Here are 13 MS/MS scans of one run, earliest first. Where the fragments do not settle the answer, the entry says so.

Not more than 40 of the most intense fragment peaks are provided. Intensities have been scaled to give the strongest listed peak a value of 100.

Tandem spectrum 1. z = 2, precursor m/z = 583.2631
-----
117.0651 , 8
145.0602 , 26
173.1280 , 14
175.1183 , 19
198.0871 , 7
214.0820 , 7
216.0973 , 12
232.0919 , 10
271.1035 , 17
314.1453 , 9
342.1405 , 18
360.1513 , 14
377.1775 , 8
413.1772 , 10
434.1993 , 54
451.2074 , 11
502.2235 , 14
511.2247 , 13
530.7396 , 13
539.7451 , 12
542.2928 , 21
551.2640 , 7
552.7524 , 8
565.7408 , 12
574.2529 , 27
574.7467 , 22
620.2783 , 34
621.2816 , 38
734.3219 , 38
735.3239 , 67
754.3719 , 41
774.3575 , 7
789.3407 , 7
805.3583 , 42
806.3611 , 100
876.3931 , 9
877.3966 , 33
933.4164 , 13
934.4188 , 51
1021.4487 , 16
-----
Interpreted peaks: y(1) = 175.1183, y(3) = 377.1775, y(4) = 434.1993, y(5) = 620.2783, y(6) = 734.3219, y(7) = 805.3583, y(8) = 876.3931, y(9) = 933.4164, b(2) = 145.0602, b(3) = 232.0919, b(5) = 360.1513, b(3)-H2O = 214.0820, b(4)-H2O = 271.1035, b(5)-H2O = 342.1405, b(6)-H2O = 413.1772, a(2) = 117.0651, int SGA-H2O = 198.0871, int SGA = 216.0973, int GAAN = 314.1453, y(5) isotope = 621.2816, y(6) isotope = 735.3239, y(7) isotope = 806.3611, y(8) isotope = 877.3966, y(9) isotope = 934.4188
Proposed sequence: SGSGAANWGSDR via the M+1 peak
Confidence in the match: strong
Runners-up: -
Chemical formula: C46H69N17O19
Monoisotopic mass: 1163.4956 Da
Explained intensity: 72%

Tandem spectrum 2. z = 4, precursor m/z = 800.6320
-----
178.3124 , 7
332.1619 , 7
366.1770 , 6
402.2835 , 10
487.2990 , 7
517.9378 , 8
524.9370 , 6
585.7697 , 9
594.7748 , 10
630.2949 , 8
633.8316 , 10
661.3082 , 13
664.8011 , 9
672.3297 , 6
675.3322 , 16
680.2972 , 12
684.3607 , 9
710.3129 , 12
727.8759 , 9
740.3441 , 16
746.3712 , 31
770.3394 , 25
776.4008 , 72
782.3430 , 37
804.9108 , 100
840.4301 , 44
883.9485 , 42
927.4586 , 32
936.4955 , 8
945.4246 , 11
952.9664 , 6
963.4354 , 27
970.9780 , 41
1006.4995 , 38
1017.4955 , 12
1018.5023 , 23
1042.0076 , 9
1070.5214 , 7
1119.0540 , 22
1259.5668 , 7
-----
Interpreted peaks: y(9) = 936.4955, y(12) 2+ = 633.8316, y(13) 2+ = 684.3607, y(14) 2+ = 727.8759, y(15) 2+ = 776.4008, y(15) 3+ = 517.9378, y(16) 2+ = 804.9108, y(17) 2+ = 840.4301, y(18) 2+ = 883.9485, y(19) 2+ = 927.4586, y(20) 2+ = 970.9780, y(21) 2+ = 1006.4995, y(22) 2+ = 1042.0076, y(23) 2+ = 1070.5214, y(24) 2+ = 1119.0540, y(24) 3+ = 746.3712, b(7) = 661.3082, b(11) = 963.4354, b(14) 2+ = 594.7748, b(15) = 1259.5668, b(15) 2+ = 630.2949, b(11)-H2O = 945.4246, b(14)-H2O 2+ = 585.7697, b(16)-H2O 2+ = 664.8011
Proposed sequence: FRGGGAN[+0.9840]GGTSPGAASSSAGPSTSSRPPQPSAPSR
Confidence in the match: moderate
Runners-up: -

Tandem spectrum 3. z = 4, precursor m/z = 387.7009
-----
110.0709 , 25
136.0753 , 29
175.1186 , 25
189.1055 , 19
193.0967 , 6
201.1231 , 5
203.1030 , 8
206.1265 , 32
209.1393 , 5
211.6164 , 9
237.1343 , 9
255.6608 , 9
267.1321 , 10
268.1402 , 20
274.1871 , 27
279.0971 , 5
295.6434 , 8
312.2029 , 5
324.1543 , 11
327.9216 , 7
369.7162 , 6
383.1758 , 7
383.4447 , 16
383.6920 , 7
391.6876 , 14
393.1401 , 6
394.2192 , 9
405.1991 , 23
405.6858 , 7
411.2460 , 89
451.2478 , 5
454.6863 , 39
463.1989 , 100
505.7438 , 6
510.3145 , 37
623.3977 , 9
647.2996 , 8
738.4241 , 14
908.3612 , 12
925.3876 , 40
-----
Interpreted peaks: y(1) = 175.1186, y(2) = 274.1871, y(3) = 411.2460, y(3) 2+ = 206.1265, y(4) = 510.3145, y(4) 2+ = 255.6608, y(5) = 623.3977, y(5) 2+ = 312.2029, y(6) = 738.4241, y(6) 2+ = 369.7162, y(7) 2+ = 451.2478, b(2) = 268.1402, b(3) = 405.1991, b(3) 2+ = 203.1030, b(4) 2+ = 267.1321, b(5) 2+ = 295.6434, b(6) = 647.2996, b(6) 2+ = 324.1543, b(7) 2+ = 405.6858, b(8) = 925.3876, b(8) 2+ = 463.1989, y(3)-NH3 = 394.2192, b(8)-NH3 = 908.3612, b(8)-NH3 2+ = 454.6863, p-NH3 4+ = 383.4447, int VH-CO = 209.1393, int VH = 237.1343, int YD = 279.0971, int GGYD = 393.1401, Imm-H = 110.0709, Imm-Y = 136.0753, p-NH3 4+ isotope = 383.6920
Proposed sequence: [-18.0106]-ERHQGGYDIVHVR
Confidence in the match: moderate
Runners-up: -

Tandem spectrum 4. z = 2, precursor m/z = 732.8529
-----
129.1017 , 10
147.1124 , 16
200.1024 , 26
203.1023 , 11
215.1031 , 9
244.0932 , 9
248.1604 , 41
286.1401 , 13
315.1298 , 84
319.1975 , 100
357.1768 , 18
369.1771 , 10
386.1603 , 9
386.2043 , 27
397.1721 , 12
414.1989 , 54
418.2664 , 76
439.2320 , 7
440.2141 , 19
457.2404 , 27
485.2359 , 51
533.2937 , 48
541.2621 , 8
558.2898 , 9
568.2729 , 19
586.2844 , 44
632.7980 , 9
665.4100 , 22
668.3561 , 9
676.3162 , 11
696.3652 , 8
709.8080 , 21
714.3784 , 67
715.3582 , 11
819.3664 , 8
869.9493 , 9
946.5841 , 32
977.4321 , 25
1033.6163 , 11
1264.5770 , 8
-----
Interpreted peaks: y(1) = 147.1124, y(7) = 819.3664, y(9) = 977.4321, y(12) = 1264.5770, y(12) 2+ = 632.7980, y(13) 2+ = 676.3162, y(1)-H2O = 129.1017, b(4)-H2O = 357.1768
Proposed sequence: ISSSISAHESTMSK
Confidence in the match: strong
Runners-up: -
Chemical formula: C59H101N17O24S
Monoisotopic mass: 1463.6926 Da
Explained intensity: 10%

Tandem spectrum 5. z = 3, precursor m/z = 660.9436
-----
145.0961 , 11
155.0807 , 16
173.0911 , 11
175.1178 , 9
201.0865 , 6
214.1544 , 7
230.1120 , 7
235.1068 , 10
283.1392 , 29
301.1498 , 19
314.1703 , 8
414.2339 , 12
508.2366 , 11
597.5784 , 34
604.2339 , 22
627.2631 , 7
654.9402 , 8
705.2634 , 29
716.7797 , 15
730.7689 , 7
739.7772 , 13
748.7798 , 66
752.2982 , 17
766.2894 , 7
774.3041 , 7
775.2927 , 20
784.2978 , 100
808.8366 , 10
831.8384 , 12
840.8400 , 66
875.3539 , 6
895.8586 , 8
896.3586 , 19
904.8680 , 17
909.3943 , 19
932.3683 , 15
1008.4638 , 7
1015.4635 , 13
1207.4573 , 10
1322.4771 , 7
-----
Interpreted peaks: y(1) = 175.1178, y(4) = 627.2631, y(5) = 774.3041, y(6) = 875.3539, y(7) = 932.3683, y(9) = 1207.4573, y(9) 2+ = 604.2339, y(10) = 1322.4771, y(11) 2+ = 705.2634, y(12) 2+ = 748.7798, y(13) 2+ = 784.2978, y(14) 2+ = 840.8400, y(15) 2+ = 904.8680, b(2) = 173.0911, b(3) = 301.1498, b(4) = 414.2339, y(12)-CH4SO 2+ = 716.7797, y(12)-H2O 2+ = 739.7772, y(13)-CH4SO 2+ = 752.2982, y(13)-H2O 2+ = 775.2927, y(14)-CH4SO 2+ = 808.8366, y(14)-H2O 2+ = 831.8384, y(15)-H2O 2+ = 895.8586, y(15)-NH3 2+ = 896.3586, b(2)-H2O = 155.0807, b(3)-H2O = 283.1392, a(2) = 145.0961, p-H2O 3+ = 654.9402, int TQ = 230.1120
Proposed sequence: ATQLASSDGW[+31.9898]GTM[+15.9949]C[+125.0477]SHR
Confidence in the match: strong
Runners-up: -
Chemical formula: C79H121N25O31S2
Monoisotopic mass: 1979.8102 Da
Explained intensity: 82%

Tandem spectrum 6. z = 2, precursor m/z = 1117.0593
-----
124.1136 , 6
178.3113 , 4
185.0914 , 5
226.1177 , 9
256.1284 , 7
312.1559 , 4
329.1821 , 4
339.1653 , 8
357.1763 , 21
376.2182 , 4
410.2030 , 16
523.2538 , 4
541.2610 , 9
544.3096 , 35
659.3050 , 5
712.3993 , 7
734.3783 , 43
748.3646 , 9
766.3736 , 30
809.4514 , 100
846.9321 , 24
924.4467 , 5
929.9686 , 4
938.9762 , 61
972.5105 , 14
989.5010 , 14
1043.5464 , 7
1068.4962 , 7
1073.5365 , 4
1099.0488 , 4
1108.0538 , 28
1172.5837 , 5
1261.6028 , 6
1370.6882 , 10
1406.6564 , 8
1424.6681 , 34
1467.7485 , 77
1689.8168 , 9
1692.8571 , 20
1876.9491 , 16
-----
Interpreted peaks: y(4) = 376.2182, y(6) = 544.3096, y(8) = 712.3993, y(9) = 809.4514, y(10) = 972.5105, y(11) = 1043.5464, y(12) = 1172.5837, y(14) = 1370.6882, y(15) = 1467.7485, y(15) 2+ = 734.3783, y(17) = 1692.8571, y(17) 2+ = 846.9321, y(19) = 1876.9491, y(19) 2+ = 938.9762, y(20) 2+ = 989.5010, y(22) 2+ = 1073.5365, b(2) = 185.0914, b(3) = 256.1284, b(4) = 357.1763, b(6) = 541.2610, b(8) = 766.3736, b(13) = 1261.6028, b(14) = 1424.6681, b(17) = 1689.8168, y(19)-H2O 2+ = 929.9686, b(4)-H2O = 339.1653, b(6)-H2O = 523.2538, b(8)-H2O = 748.3646, b(14)-H2O = 1406.6564, a(4) = 329.1821, p-H2O 2+ = 1108.0538, int PQ = 226.1177, int PSPQ = 410.2030, int PPTEAY = 659.3050
Proposed sequence: SPATPSPQPPTEAYPPAPAGTAK
Confidence in the match: very strong
Runners-up: -
Chemical formula: C100H153N25O33
Monoisotopic mass: 2232.1063 Da
Explained intensity: 96%
Taxon: Rhodotorula toruloides

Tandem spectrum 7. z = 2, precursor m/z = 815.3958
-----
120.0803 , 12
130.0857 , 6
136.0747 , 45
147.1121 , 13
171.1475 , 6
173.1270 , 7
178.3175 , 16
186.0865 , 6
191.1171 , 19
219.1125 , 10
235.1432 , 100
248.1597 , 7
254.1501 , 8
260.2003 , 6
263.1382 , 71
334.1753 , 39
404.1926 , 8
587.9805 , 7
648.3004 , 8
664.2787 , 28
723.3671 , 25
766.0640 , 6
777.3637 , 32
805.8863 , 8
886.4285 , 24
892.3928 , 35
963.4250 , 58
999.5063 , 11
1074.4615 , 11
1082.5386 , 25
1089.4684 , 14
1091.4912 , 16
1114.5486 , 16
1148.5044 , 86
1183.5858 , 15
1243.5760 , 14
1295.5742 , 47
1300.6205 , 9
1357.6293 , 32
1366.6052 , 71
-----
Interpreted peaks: y(1) = 147.1121, y(6) = 723.3671, y(7) = 886.4285, y(8) = 999.5063, y(9) = 1114.5486, y(10) = 1243.5760, y(11) = 1300.6205, y(12) = 1357.6293, b(10) = 963.4250, b(11) = 1091.4912, y(1)-NH3 = 130.0857, b(3)-H2O = 254.1501, b(11)-NH3 = 1074.4615, p-H2O 2+ = 805.8863, int LYG = 334.1753, Imm-Y = 136.0747
Proposed sequence: ASIGGEDLYGQVEYK via the M+1 peak
Confidence in the match: very strong
Runners-up: -
Chemical formula: C72H109N17O26
Monoisotopic mass: 1627.7730 Da
Explained intensity: 34%

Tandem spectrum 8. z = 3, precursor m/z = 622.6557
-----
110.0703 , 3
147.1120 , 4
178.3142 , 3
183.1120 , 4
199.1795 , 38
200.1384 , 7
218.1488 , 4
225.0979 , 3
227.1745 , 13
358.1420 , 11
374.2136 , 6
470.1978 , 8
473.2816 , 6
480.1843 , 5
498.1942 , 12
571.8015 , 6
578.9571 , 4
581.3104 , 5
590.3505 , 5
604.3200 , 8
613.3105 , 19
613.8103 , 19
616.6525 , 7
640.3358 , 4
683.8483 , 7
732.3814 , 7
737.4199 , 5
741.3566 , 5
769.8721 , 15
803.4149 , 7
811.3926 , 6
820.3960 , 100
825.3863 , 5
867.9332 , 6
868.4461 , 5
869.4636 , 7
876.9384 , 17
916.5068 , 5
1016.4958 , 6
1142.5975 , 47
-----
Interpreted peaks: y(3) = 374.2136, y(4) = 473.2816, y(5) = 604.3200, y(6) = 732.3814, y(7) = 803.4149, y(8) = 916.5068, y(10) = 1142.5975, y(10) 2+ = 571.8015, y(11) 2+ = 640.3358, y(12) 2+ = 683.8483, y(13) 2+ = 741.3566, y(14) 2+ = 769.8721, y(15) 2+ = 820.3960, y(16) 2+ = 876.9384, b(2) = 227.1745, y(15)-H2O 2+ = 811.3926, y(16)-H2O 2+ = 867.9332, a(2) = 199.1795, p-H2O 3+ = 616.6525, int SH = 225.0979, Imm-H = 110.0703
Proposed sequence: LLTGN[+0.9840]SHPELAQMVAQR
Confidence in the match: very strong
Runners-up: -
Chemical formula: C79H132N24O26S
Monoisotopic mass: 1864.9465 Da
Explained intensity: 70%

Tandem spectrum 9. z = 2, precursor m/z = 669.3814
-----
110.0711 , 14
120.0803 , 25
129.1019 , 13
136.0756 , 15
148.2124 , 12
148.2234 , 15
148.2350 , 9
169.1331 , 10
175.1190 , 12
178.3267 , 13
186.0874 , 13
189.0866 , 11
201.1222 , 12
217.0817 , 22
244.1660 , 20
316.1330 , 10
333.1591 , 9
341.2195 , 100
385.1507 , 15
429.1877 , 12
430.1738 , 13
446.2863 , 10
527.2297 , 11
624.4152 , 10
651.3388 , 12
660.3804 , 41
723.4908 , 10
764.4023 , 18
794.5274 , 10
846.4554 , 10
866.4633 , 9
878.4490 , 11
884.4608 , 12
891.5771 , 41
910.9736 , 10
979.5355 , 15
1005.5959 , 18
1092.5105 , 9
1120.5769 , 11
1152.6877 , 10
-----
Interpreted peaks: y(2) = 244.1660, y(3) = 341.2195, y(6) = 624.4152, y(8) = 794.5274, y(9) = 891.5771, y(9) 2+ = 446.2863, y(10) = 1005.5959, y(11) = 1152.6877, b(2) = 186.0874, b(3) = 333.1591, b(9) = 884.4608, y(1)-H2O = 129.1019, b(3)-NH3 = 316.1330, b(4)-H2O = 429.1877, b(4)-NH3 = 430.1738, b(5)-NH3 = 527.2297, b(9)-H2O = 866.4633, b(10)-H2O = 979.5355, p-H2O 2+ = 660.3804, Imm-F = 120.0803
Proposed sequence: QGFNPAVVAIPPK
Confidence in the match: very strong
Runners-up: -
Chemical formula: C63H100N16O16
Monoisotopic mass: 1336.7503 Da
Explained intensity: 61%

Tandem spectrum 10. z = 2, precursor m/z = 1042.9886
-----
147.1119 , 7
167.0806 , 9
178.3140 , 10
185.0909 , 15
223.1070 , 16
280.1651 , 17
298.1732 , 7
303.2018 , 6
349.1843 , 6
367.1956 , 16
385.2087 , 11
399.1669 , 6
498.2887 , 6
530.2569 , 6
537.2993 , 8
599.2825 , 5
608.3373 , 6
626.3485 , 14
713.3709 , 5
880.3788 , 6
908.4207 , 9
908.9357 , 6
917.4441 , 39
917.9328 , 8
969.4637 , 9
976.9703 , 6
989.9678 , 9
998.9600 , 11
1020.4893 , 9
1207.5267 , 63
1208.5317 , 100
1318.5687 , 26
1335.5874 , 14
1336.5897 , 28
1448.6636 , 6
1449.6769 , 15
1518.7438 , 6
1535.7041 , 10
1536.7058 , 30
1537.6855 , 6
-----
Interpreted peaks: y(1) = 147.1119, y(3) = 303.2018, y(5) = 537.2993, y(7) = 880.3788, y(10) = 1207.5267, y(11) = 1335.5874, y(12) = 1448.6636, y(13) = 1535.7041, y(11)-NH3 = 1318.5687, y(16)-NH3 2+ = 908.4207, y(17)-NH3 2+ = 989.9678, b(5)-H2O = 530.2569, a(2) = 223.1070, int PSL-H2O = 280.1651, int PSL = 298.1732, int PSLS = 385.2087, int PSLSI = 498.2887, int PSLSIQ = 626.3485, y(10) isotope = 1208.5317, y(11) isotope = 1336.5897, y(12) isotope = 1449.6769, y(13) isotope = 1536.7058
Proposed sequence: SYPSLSIQPTEC[+125.0477]DSFGVK via the M+2 peak
Confidence in the match: strong
Runners-up: -
Chemical formula: C92H139N21O32S
Monoisotopic mass: 2081.9616 Da
Explained intensity: 70%
Taxon: Rhodotorula toruloides

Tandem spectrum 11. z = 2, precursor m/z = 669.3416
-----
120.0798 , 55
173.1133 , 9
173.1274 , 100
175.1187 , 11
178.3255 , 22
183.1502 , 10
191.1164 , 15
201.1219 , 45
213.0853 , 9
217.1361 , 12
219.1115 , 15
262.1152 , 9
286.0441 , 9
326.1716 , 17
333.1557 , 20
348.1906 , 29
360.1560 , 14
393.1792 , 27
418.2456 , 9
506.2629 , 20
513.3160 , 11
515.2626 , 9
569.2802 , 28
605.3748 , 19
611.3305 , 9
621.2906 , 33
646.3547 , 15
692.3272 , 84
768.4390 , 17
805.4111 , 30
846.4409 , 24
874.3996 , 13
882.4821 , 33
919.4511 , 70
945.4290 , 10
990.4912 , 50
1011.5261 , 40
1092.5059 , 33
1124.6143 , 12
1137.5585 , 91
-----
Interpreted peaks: y(1) = 175.1187, y(5) = 605.3748, y(6) = 768.4390, y(7) = 882.4821, y(8) = 1011.5261, y(8) 2+ = 506.2629, y(9) = 1124.6143, y(10) 2+ = 611.3305, b(2) = 213.0853, b(3) = 326.1716, Imm-F = 120.0798
Proposed sequence: DPLENYGFIIR via the M+1 peak
Confidence in the match: strong
Runners-up: -
Chemical formula: C62H93N15O18
Monoisotopic mass: 1335.6823 Da
Explained intensity: 22%

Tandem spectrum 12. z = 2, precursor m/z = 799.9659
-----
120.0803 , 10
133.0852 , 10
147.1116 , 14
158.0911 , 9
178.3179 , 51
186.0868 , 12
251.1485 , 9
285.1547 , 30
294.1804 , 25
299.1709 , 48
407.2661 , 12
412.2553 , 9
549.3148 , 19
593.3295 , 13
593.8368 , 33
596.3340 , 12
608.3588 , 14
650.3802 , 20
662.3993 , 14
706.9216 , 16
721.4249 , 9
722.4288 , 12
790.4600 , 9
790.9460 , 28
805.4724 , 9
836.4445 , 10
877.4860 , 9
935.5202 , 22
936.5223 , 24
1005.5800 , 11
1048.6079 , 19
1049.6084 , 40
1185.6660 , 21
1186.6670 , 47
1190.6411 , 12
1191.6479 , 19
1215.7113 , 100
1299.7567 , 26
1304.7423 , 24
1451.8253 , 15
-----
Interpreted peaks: y(1) = 147.1116, y(2) = 294.1804, y(3) = 407.2661, y(6) = 721.4249, y(7) = 836.4445, y(8) = 935.5202, y(9) = 1048.6079, y(10) = 1185.6660, y(10) 2+ = 593.3295, b(2) = 186.0868, b(3) = 299.1709, b(4) = 412.2553, b(5) = 549.3148, b(6) = 662.3993, b(11) = 1190.6411, a(2) = 158.0911, Imm-F = 120.0803, y(10) 2+ isotope = 593.8368, y(6) isotope = 722.4288, y(8) isotope = 936.5223, y(9) isotope = 1049.6084, y(10) isotope = 1186.6670, b(11) isotope = 1191.6479
Proposed sequence: NALLHLVDSQVLFK via the M+2 peak
Confidence in the match: strong
Runners-up: -
Chemical formula: C74H121N19O20
Monoisotopic mass: 1595.9035 Da
Explained intensity: 54%

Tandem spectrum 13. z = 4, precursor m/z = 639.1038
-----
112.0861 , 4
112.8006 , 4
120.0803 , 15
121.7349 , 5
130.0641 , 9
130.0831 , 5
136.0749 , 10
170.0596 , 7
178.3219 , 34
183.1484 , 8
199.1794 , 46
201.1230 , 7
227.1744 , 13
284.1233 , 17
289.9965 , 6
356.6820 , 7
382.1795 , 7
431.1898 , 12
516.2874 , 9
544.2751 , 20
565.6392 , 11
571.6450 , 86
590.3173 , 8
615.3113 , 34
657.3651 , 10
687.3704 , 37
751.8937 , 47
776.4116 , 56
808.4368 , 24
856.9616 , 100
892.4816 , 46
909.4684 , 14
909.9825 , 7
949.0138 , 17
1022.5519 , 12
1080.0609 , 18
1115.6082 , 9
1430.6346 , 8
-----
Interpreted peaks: y(12) 2+ = 687.3704, y(13) 2+ = 751.8937, y(14) 2+ = 808.4368, y(15) 2+ = 856.9616, y(15) 3+ = 571.6450, y(16) 2+ = 892.4816, y(17) 2+ = 949.0138, y(18) 2+ = 1022.5519, y(19) 2+ = 1080.0609, y(21) 3+ = 776.4116, b(2) = 227.1744, b(6) = 657.3651, a(2) = 199.1794, int PAD = 284.1233, int PADF = 431.1898, int PADFL = 544.2751, int PADFLA = 615.3113, Imm-R-NH3 = 112.0861, Imm-F = 120.0803
Proposed sequence: LIPADFLAPIETQNPIRGGLH[+15.9949]HK
Confidence in the match: very weak
Runners-up: LIPADFLAPIETQNPIRGGLHH[+15.9949]K - very weak

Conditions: Species in the dataset: Yarrowia lipolytica and Rhodotorula toruloides. Experimental condition: strain: IFO0880; material: cells; method: label-free data-dependent acquisition, Orbitrap Fusion Lumos. The peptides result from digestion with trypsin. Spectra were acquired by HCD fragmentation.